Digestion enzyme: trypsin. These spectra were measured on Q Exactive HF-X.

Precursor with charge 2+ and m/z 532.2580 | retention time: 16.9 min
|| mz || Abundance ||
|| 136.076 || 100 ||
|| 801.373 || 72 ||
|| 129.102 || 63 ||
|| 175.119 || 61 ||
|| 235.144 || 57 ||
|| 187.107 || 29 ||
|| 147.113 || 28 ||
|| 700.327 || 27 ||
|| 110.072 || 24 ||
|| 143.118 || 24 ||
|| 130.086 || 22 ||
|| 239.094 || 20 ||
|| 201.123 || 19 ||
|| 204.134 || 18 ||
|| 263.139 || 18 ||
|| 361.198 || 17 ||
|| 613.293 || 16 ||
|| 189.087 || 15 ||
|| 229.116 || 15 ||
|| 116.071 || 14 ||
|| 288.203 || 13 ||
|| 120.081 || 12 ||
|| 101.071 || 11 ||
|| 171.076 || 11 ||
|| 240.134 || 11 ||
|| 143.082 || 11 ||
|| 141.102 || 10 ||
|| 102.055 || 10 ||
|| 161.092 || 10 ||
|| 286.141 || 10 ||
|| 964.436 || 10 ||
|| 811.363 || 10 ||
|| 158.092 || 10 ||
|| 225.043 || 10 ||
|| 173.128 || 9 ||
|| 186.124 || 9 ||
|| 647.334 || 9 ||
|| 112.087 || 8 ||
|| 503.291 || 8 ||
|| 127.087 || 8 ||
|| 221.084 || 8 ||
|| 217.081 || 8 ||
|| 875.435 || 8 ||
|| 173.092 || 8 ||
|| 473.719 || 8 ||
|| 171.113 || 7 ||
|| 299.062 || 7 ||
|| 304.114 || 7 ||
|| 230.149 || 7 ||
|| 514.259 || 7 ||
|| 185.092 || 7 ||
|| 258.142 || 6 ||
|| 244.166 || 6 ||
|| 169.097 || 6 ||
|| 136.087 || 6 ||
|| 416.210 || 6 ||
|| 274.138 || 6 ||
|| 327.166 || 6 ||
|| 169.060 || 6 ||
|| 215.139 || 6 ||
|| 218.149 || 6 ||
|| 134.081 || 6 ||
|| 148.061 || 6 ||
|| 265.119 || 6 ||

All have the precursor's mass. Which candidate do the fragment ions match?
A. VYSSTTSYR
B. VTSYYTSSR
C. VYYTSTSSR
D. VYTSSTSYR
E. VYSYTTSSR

Option D, VYTSSTSYR. Matched b and y ions per candidate: 4 for A, 4 for B, 4 for C, 6 for D and 4 for E.

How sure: 99%
Interpreted peaks: immonium R-NH3 at 112.087; immonium Y at 136.076; y1-NH3 at 158.092; y1 at 175.119; a2 at 235.144; b2 at 263.139; y8-H2O++ at 473.719; y5 at 613.293; y6 at 700.327; y7 at 801.373; y8 at 964.436